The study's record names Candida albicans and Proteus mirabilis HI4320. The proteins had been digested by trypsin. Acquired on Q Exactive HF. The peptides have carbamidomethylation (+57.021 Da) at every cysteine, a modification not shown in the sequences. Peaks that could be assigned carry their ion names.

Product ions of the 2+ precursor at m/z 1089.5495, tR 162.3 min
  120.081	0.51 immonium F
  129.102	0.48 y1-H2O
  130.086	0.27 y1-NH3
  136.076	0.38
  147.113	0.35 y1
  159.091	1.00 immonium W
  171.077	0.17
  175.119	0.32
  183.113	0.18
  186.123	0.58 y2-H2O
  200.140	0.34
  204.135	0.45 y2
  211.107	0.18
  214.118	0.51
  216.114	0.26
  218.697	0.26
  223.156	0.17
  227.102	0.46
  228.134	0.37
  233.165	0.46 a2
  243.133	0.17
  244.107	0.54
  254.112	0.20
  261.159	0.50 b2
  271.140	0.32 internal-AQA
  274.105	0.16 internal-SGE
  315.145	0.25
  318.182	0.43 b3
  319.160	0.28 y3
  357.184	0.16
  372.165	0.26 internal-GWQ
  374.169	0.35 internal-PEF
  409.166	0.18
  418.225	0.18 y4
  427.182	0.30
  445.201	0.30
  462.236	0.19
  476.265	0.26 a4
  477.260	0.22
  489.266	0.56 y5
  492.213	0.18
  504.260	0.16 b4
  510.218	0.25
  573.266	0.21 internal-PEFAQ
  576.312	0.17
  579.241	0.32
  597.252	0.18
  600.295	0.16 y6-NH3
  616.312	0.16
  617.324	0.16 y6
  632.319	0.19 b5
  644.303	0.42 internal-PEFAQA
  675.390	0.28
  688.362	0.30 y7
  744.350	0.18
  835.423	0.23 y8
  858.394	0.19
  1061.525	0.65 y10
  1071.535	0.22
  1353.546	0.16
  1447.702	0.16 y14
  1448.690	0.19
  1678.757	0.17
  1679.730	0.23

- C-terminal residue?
  That is lysine (K).

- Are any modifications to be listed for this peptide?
  No.

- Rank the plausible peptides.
  FLGWQVSGEIPEFAQAVDGK [very strong, 99%]

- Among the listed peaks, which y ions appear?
  y1, y2, y3, y4, y5, y6, y7, y8, y10 and y14.